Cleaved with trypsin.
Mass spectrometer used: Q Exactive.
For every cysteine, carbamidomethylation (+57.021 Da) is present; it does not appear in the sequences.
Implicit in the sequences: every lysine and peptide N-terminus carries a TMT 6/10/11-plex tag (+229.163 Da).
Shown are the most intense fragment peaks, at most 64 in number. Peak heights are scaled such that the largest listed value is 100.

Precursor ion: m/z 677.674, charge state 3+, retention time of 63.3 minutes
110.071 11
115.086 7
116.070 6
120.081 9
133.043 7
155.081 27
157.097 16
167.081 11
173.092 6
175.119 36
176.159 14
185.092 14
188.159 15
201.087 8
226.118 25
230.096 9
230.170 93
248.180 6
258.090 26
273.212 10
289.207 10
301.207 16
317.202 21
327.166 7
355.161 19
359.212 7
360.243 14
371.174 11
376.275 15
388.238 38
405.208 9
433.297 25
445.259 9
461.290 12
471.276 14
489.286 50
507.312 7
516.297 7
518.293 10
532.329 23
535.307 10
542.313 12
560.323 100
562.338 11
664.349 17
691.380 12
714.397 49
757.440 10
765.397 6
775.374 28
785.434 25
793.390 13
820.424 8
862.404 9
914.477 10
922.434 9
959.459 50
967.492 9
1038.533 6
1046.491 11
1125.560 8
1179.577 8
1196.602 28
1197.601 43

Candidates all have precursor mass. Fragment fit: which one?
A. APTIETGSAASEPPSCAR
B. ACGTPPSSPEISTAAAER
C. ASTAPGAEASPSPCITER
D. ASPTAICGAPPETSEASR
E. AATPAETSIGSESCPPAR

Best fit: C
b and y ion matches: 2 for A, 2 for B, 14 for C, 3 for D and 2 for E.

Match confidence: 99%
Peaks accounted for:
| m/z | ion |
|---|---|
| 133.043 | immonium C(cam) |
| 155.081 | int PG |
| 157.097 | int SP-CO |
| 167.081 | int SP-H2O |
| 173.092 | int TA |
| 175.119 | y1+ |
| 185.092 | int SP |
| 201.087 | int AE |
| 226.118 | int APG |
| 230.096 | int PC-CO |
| 230.170 | tag ion |
| 258.090 | int PC |
| 273.212 | a1+ |
| 301.207 | b1+ |
| 327.166 | int TAPG |
| 355.161 | int PGAE |
| 360.243 | a2+ |
| 371.174 | int PCI |
| 388.238 | b2+ |
| 405.208 | y3+ |
| 461.290 | a3+ |
| 471.276 | b3-H2O+ |
| 489.286 | b3+ |
| 518.293 | y4+ |
| 532.329 | a4+ |
| 542.313 | b4-H2O+ |
| 560.323 | b4+ |
| 714.397 | b6+ |
| 757.440 | a7+ |
| 775.374 | y6+ |
| 785.434 | b7+ |
| 862.404 | y7+ |
| 914.477 | b8+ |
| 959.459 | y8+ |
| 1046.491 | y9+ |